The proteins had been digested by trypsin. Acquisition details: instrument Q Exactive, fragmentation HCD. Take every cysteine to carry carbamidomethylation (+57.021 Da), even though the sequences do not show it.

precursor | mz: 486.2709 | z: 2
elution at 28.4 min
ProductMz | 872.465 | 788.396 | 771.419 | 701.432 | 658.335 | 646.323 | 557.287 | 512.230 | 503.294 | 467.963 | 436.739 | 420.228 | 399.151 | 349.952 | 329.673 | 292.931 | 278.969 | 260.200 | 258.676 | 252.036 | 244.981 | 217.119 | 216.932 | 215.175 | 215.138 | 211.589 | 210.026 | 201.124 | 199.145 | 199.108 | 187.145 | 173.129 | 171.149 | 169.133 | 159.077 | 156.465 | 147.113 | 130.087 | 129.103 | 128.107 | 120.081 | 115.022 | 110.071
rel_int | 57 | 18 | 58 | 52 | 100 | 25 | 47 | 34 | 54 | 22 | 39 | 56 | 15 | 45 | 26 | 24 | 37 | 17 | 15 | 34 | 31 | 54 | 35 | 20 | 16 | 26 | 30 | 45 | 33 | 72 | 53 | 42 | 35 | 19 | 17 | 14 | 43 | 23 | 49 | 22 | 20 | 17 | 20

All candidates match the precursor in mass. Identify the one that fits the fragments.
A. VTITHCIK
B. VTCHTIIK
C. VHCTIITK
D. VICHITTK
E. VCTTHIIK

VTITHCIK, listed as A. Matched b and y ion counts: 10 for A, 6 for B, 3 for C, 3 for D and 4 for E.

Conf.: 0.99
Peak identities:
| m/z | ion |
|---|---|
| 110.071 | Imm-H |
| 129.103 | y1-H2O |
| 130.087 | y1-NH3 |
| 147.113 | y1 |
| 173.129 | a2 |
| 201.124 | b2 |
| 260.200 | y2 |
| 329.673 | y5++ |
| 420.228 | y3 |
| 436.739 | y7++ |
| 512.230 | int(ITHC) |
| 557.287 | y4 |
| 658.335 | y5 |
| 771.419 | y6 |
| 872.465 | y7 |